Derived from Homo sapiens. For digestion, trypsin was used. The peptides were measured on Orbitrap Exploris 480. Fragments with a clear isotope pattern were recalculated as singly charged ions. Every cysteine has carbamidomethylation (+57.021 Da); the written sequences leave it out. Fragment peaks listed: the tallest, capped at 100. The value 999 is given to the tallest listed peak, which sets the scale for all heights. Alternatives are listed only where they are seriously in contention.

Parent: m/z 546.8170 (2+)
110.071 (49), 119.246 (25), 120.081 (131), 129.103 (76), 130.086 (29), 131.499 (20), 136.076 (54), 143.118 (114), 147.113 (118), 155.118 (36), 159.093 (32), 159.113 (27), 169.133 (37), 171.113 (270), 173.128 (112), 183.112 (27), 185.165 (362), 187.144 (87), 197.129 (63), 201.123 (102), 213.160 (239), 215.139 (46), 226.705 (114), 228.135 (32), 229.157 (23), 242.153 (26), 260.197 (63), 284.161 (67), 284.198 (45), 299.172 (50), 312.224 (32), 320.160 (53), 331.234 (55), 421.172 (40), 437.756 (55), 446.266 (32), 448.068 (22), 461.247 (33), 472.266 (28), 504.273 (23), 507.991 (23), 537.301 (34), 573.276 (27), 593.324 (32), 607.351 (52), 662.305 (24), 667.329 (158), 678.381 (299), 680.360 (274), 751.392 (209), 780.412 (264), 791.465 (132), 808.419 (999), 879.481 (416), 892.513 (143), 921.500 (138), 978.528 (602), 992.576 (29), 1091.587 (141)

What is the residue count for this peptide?
It contains 10 residues.

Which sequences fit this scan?
LSTIAEFALK (confidence 0.99)

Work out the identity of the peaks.
147.113 = y1 | 260.197 = y2 | 331.234 = y3 | 607.351 = y5 | 678.381 = y6 | 791.465 = y7 | 892.513 = y8 | 201.123 = b2 | 129.103 = y1-H2O | 130.086 = y1-NH3 | 437.756 = y8-H2O²⁺ | 183.112 = b2-H2O | 284.161 = b3-H2O | 173.128 = a2 | 120.081 = imm(F)

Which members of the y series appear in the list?
y1, y2, y3, y5, y6, y7 and y8.

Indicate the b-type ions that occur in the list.
b2.

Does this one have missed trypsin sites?
None were missed.

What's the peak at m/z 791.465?
The ion y7 gives the peak at m/z 791.465; it corresponds to the last 7 residues (IAEFALK), charge 1+.